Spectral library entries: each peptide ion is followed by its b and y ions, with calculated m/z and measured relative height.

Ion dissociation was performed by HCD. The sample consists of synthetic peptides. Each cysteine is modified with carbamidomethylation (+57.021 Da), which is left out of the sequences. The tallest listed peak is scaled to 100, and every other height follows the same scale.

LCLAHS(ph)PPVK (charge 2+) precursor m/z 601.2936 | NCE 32
147.113 52 y1
274.122 58 b2
343.234 7 y3
372.676 8 y6++
387.206 21 b3
440.287 100 y4
458.243 8 b4
464.736 15 y8++
544.752 36 y9++
595.302 11 b5
607.285 22 y5
744.344 21 y6
762.300 8 b6
815.381 21 y7
928.465 27 y8
1055.474 16 b9

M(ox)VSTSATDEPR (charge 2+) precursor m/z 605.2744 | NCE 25
247.111 56 b2
272.172 13 y2
334.143 15 b3
401.214 6 y3
435.191 3 b4
482.223 1 y9++
516.241 5 y4
522.223 2 b5
593.260 3 b6
617.289 15 y5
688.326 15 y6
694.308 1 b7
775.358 24 y7
809.335 2 b8
876.406 30 y8
938.377 3 b9
963.438 100 y9
1062.506 5 y10

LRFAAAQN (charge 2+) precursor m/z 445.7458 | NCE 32
133.061 66 y1
261.119 5 y2
270.192 10 b2
280.171 4 b5++
315.690 6 b6++
417.261 5 b3
488.298 24 b4
559.335 100 b5
630.372 95 b6
758.431 48 b7

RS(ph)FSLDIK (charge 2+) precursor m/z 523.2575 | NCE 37
147.113 100 y1
260.197 88 y2
324.107 9 b2
375.224 5 y3
488.308 1 y4
558.207 7 b4
575.340 1 y5
786.318 45 b6
899.402 2 b7

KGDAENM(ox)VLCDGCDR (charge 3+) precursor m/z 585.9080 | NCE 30
175.119 8 y1
290.146 2 y2
308.140 6 b6++
372.188 2 b4
381.658 57 b7++
391.631 9 y6++
431.192 3 b8++
448.173 5 y7++
450.177 2 y3
501.230 4 b5
507.198 31 y4
615.273 30 b6
622.225 34 y5
762.309 45 b7
782.256 100 y6
861.377 36 b8
895.340 47 y7
974.461 8 b9
994.408 6 y8

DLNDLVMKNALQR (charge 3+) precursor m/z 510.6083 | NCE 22
229.118 14 b2
303.178 2 y2
343.161 2 b3
365.222 2 y6++
416.262 4 y3
430.742 5 y7++
458.188 2 b4
480.276 8 y8++
487.299 1 y4
536.818 7 y9++
557.782 1 b10++
594.332 14 y10++
601.342 3 y5
651.353 100 y11++

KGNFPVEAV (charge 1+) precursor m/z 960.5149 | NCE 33
118.086 8 y1
186.124 5 b2
189.123 3 y2
300.167 27 b3
318.166 18 y3
417.234 2 y4
447.235 100 b4
514.287 82 y5
544.288 27 b5
643.356 45 b6
661.356 27 y6
772.399 44 b7
843.436 35 b8

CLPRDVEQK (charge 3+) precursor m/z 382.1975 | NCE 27
147.113 13 y1
274.122 5 b2
275.171 6 y2
387.709 4 y6++
436.235 100 y7++
492.777 10 y8++
503.282 2 y4
618.309 2 y5
870.414 2 b7

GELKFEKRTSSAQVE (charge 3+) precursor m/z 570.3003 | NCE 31
148.060 33 y1
187.071 4 b2
247.129 18 y2
575.319 2 b5
632.338 3 b11++
667.857 21 b12++
704.361 2 b6
705.373 1 y12++
731.886 100 b13++
781.420 25 b14++
1134.575 1 y10

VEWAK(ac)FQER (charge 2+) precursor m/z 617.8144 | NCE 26
175.119 6 y1
229.118 36 b2
304.162 7 y2
375.201 4 y5++
410.719 4 y6++
415.198 16 b3
432.220 14 y3
486.235 10 b4
503.759 100 y7++
568.280 5 y8++
579.289 46 y4
656.340 6 b5
749.394 46 y5
803.409 3 b6
820.431 58 y6
1006.510 72 y7
1135.553 6 y8

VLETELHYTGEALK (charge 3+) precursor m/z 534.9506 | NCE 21
213.160 19 b2
342.202 2 b3
516.280 2 y9++
580.801 1 y10++
631.325 12 y11++
695.846 100 y12++
752.388 26 y13++

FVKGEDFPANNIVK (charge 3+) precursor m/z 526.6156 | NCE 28
147.113 6 y1
246.181 4 y2
247.144 3 b2
338.669 7 b6++
378.224 100 y7++
412.203 4 b7++
451.758 3 y8++
460.729 2 b8++
473.308 2 y4
561.303 3 b5
587.351 14 y5
610.291 2 b11++
658.388 28 y6
666.351 5 y12++
676.330 44 b6
715.886 1 y13++
755.441 64 y7
823.398 24 b7

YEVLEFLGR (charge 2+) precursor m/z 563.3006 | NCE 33
175.119 5 y1
232.140 7 y2
293.113 91 b2
345.224 7 y3
392.182 16 b3
492.293 32 y4
505.266 1 b4
621.336 58 y5
734.420 85 y6
833.488 100 y7
962.531 20 y8